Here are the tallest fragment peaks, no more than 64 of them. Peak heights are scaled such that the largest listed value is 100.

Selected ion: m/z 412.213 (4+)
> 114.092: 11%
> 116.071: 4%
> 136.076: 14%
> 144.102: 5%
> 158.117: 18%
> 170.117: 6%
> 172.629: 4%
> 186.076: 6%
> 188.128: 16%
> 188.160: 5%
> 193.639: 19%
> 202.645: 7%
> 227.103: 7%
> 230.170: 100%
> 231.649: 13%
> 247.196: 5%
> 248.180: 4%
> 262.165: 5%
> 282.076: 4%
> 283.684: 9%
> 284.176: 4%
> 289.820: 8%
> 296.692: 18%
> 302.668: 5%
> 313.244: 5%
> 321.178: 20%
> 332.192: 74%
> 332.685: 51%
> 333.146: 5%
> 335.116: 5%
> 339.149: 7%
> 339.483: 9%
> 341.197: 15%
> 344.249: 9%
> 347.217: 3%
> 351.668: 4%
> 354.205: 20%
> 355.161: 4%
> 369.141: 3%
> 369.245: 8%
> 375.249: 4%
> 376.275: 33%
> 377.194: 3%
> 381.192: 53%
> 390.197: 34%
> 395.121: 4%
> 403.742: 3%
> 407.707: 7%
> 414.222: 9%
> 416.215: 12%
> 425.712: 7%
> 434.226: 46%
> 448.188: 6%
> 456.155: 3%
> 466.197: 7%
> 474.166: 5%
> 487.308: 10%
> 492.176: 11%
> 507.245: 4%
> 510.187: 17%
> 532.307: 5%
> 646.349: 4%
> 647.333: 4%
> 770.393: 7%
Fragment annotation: 230.170 -> intact tag, 381.192 -> b4-H2O^2+, 332.685 -> b3^2+, 434.226 -> y5^2+, 390.197 -> b4^2+, 376.275 -> y1, 193.639 -> b1^2+, 136.076 -> Imm-Y, 492.176 -> int. PE[Cation:Ca]VQ, 487.308 -> y2-NH3, 407.707 -> precursor-H2O^4+, 425.712 -> y5-NH3^2+, 770.393 -> y4, 532.307 -> b2-NH3, 395.121 -> int. E[Cation:Ca]VQ, 647.333 -> b3-NH3, 646.349 -> b3-H2O
Suggested sequence: [TMT6plex]-RYDDPEVQK[TMT6plex] with a calcium ion in place of two protons (+37.947 Da) (unlocalised)
Assignment confidence: strong
Neutral mass: 1644.823 Da

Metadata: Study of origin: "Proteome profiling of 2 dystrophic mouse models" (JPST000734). The sample analysed here came from Mus musculus. The proteins underwent trypsin digestion. Fragment spectra were generated by HCD and measured on Q Exactive.